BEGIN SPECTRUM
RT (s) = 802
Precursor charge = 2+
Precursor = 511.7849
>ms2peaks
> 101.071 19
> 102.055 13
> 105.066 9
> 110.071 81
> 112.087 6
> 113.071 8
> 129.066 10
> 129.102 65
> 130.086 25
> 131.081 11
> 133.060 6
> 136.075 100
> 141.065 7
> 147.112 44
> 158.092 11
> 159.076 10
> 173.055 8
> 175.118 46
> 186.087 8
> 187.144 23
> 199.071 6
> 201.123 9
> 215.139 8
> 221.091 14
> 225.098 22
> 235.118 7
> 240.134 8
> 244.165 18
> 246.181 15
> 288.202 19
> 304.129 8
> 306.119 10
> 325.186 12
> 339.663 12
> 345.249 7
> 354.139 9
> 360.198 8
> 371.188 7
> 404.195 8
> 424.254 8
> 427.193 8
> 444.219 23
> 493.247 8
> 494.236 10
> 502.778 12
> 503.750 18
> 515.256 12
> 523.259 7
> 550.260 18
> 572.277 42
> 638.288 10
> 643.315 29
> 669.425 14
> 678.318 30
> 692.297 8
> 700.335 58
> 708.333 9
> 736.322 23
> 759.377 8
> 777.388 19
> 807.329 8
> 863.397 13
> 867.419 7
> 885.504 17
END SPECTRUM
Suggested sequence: HSEPVQVVK - 0.99
Calculated mass: 1021.5556 Da; Error: -0.4 ppm; Matched intensity: 40%; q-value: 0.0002; Measured neutral mass: 1021.555 Da; Residues the ladder does not order: P4-V5
Matched peaks: 101.071 [Q immonium], 102.055 [E immonium], 110.071 [H immonium], 129.102 [y1-H2O], 130.086 [y1-NH3], 147.112 [y1], 225.098 [b2], 246.181 [y2], 325.186 [int PVQ], 339.663 [b6^2], 345.249 [y3], 354.139 [b3], 424.254 [int PVQV], 502.778 [parent-H2O^2], 550.260 [b5], 669.425 [y6], 678.318 [b6], 759.377 [b7-H2O], 777.388 [b7], 885.504 [y8]

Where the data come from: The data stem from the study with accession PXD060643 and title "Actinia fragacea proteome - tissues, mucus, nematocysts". Species of origin: Actinia fragacea. Cleaved with trypsin. Recorded on Q Exactive HF.